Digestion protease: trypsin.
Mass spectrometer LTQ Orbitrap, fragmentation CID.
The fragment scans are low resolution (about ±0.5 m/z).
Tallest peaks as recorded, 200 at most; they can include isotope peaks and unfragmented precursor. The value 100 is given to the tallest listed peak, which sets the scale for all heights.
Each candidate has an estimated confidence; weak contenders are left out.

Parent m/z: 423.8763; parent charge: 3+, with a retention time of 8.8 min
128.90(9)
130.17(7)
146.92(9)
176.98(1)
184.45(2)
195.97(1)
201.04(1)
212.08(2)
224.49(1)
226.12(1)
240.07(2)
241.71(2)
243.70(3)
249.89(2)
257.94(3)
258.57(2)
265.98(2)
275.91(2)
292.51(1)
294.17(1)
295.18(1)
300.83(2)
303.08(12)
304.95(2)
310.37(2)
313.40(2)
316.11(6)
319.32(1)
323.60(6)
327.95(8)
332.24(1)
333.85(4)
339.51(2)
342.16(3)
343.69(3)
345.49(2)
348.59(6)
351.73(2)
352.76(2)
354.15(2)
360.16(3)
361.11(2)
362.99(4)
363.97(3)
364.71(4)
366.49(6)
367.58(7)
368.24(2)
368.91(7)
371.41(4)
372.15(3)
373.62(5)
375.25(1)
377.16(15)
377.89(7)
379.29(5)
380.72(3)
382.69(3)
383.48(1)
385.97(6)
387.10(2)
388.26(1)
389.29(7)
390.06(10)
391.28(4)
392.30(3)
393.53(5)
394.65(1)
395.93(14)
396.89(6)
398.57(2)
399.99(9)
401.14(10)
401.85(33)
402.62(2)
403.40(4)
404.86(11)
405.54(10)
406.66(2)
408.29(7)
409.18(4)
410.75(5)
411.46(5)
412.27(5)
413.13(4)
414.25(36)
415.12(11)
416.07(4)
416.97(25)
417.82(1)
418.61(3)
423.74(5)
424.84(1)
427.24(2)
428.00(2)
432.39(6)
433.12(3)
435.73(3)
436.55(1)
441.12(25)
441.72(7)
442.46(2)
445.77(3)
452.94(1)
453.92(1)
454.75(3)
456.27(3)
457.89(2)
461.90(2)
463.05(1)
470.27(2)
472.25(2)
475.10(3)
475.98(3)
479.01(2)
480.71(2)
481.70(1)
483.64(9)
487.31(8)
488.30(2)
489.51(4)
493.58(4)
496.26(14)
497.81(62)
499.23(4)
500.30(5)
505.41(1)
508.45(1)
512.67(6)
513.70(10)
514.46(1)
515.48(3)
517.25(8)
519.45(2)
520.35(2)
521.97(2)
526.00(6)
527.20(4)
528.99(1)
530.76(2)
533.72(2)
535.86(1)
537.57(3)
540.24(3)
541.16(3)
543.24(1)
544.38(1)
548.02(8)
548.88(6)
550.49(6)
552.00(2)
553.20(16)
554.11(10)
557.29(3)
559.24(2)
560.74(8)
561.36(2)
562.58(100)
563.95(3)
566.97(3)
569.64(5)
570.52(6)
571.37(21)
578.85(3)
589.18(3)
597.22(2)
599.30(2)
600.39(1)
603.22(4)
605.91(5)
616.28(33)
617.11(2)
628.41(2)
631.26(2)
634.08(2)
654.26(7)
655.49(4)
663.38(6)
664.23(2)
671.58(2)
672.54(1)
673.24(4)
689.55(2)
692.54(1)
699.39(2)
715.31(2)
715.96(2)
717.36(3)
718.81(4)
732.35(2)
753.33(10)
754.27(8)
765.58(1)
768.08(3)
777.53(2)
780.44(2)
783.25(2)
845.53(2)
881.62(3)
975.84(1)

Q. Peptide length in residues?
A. Length: 10 residues.

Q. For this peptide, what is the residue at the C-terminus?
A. K = lysine.

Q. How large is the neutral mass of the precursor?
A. By the relation M = (m/z − 1.00728) × 3, M is 1268.607 Da.

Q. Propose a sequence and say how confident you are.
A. RNESEHQIEK
Assignment confidence: near certain, 99%
Alternative assignments: -

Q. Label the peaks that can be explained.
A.
a1 or y1-H2O 128.90
y1 146.92
y5++ or y8-H2O+++ 327.95
b6++ 377.16
b3 399.99
b7++ 441.12
b8++ 497.81
y4 517.25
b9-H2O++ 553.20
b9++ 562.58
b5 616.28
b5 iso1 617.11
y5 654.26
b6 753.33
y6 783.25

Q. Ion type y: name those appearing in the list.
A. y1, y4, y5 and y6.